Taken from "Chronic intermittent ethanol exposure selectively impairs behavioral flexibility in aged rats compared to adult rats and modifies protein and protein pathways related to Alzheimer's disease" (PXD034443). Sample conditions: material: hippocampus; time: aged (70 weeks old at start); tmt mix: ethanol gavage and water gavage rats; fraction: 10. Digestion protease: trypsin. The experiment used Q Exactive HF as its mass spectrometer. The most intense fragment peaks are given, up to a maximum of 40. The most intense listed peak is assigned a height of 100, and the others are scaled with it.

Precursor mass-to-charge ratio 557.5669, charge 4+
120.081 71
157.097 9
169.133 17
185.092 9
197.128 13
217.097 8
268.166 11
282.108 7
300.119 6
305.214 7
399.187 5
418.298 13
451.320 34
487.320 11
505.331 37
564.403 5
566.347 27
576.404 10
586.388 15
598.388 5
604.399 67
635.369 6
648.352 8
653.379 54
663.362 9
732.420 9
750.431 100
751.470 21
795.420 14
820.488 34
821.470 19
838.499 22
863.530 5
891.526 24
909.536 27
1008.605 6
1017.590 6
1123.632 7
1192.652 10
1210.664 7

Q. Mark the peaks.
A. [(120.081, "imm(F)"), (157.097, "internal SP-CO"), (169.133, "internal PV-CO"), (185.092, "internal SP"), (197.128, "internal PV"), (268.166, "internal PVA"), (282.108, "internal DSP-H2O"), (300.119, "internal DSP"), (305.214, "whole tag"), (399.187, "internal VDSP"), (418.298, "b1"), (451.320, "y1"), (487.320, "b2-H2O"), (505.331, "b2"), (566.347, "y2"), (576.404, "a3"), (586.388, "b3-H2O"), (604.399, "b3"), (635.369, "y3-H2O"), (653.379, "y3"), (732.420, "y4-H2O"), (750.431, "y4"), (751.470, "b4"), (820.488, "b5-H2O"), (821.470, "y5"), (838.499, "b5"), (891.526, "b6-H2O"), (909.536, "b6"), (1008.605, "b7"), (1017.590, "y7"), (1123.632, "b8"), (1192.652, "b9-H2O"), (1210.664, "b9")]

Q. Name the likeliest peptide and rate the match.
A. (tmtpro)-LSVFSAVDSPVAPSDK(tmtpro), near certain